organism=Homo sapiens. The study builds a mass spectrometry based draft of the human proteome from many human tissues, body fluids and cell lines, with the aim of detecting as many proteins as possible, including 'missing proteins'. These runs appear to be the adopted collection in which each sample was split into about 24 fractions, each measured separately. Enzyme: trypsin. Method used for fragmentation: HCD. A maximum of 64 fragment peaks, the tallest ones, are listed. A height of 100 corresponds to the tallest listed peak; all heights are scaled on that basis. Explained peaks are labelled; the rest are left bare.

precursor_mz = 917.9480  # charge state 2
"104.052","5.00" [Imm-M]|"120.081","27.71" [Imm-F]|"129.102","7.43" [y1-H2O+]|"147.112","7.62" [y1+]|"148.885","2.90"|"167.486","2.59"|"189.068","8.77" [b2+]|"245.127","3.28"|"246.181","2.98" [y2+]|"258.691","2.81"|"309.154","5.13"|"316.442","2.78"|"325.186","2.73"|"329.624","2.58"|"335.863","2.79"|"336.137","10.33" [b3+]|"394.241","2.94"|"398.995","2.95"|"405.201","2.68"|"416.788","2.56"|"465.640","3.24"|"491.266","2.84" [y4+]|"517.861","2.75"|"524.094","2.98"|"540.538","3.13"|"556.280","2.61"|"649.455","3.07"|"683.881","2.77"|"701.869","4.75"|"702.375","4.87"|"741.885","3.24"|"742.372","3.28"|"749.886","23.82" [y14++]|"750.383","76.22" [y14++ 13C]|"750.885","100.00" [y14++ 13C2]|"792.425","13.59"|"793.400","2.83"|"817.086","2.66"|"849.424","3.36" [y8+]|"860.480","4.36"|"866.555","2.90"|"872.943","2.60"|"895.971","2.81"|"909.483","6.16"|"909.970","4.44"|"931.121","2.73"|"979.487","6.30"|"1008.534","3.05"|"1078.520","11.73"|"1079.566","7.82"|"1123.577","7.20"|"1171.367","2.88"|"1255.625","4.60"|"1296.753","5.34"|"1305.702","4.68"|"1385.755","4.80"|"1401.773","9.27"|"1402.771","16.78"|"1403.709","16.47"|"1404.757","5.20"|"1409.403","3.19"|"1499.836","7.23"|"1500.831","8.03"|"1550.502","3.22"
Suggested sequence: MGFPPNIVESAAENMVK with an M+1 precursor, 90%
Mods: none; Intensity explained: 53%; Backbone bonds with an ion: 6 of 16; Neutral mass: 1833.881 Da (M+1 peak); Residues the ladder does not order: M1-G2, P4-E9, S10-E13, N14-M15